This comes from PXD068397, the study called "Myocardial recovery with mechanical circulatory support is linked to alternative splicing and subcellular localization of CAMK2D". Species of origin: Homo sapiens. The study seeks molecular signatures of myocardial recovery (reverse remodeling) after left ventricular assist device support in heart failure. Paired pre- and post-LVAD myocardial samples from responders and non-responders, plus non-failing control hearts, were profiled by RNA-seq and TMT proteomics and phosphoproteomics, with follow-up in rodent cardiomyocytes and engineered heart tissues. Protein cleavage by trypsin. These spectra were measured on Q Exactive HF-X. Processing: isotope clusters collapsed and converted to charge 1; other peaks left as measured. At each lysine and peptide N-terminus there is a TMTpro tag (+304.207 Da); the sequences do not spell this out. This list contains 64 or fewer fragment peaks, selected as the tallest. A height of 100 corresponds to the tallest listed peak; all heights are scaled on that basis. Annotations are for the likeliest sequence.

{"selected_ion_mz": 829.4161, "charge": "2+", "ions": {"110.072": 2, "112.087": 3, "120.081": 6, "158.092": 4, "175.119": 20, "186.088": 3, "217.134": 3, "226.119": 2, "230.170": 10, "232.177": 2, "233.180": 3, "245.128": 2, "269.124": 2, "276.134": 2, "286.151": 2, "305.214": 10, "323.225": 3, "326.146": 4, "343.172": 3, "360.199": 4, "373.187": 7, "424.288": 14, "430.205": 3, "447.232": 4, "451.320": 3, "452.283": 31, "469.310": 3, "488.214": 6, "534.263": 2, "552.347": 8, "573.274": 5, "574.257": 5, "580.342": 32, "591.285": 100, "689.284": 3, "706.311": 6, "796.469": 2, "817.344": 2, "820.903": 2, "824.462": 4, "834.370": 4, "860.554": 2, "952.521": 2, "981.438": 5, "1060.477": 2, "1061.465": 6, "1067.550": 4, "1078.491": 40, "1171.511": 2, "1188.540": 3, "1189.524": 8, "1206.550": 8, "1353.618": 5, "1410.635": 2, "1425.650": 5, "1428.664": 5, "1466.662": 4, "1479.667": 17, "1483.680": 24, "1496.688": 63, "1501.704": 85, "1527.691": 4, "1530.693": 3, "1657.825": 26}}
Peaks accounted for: [(112.087, "R-NH3 immonium"), (120.081, "F immonium"), (158.092, "y1-NH3"), (175.119, "y1"), (186.088, "int(GQ)"), (217.134, "int(PF-CO)"), (226.119, "int(QP)"), (245.128, "int(PF)"), (276.134, "int(FQ)"), (286.151, "y2-NH3"), (305.214, "intact tag"), (343.172, "y3-NH3"), (360.199, "y3"), (373.187, "int(QPF)"), (424.288, "a1"), (430.205, "y4-NH3"), (447.232, "y4"), (452.283, "b1"), (488.214, "int(PFQD)"), (534.263, "y5"), (552.347, "a2"), (573.274, "y6-H2O"), (574.257, "y6-NH3"), (580.342, "b2"), (591.285, "y6"), (689.284, "y7-NH3"), (706.311, "y7"), (796.469, "a4"), (817.344, "y8-NH3"), (820.903, "p-NH3²⁺"), (824.462, "b4"), (834.370, "y8"), (952.521, "b5"), (981.438, "y9"), (1060.477, "y10-H2O"), (1061.465, "y10-NH3"), (1067.550, "b6"), (1078.491, "y10"), (1188.540, "y11-H2O"), (1189.524, "y11-NH3"), (1206.550, "y11"), (1657.825, "p")]
Suggested sequence: FQPFQDGSSGQR (99%)
Modifications: only the fixed ones
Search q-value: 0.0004
From protein: MMS19 nucleotide excision repair protein homolog (MMS19, Q96T76)
Location: 701-712
Organism: Homo sapiens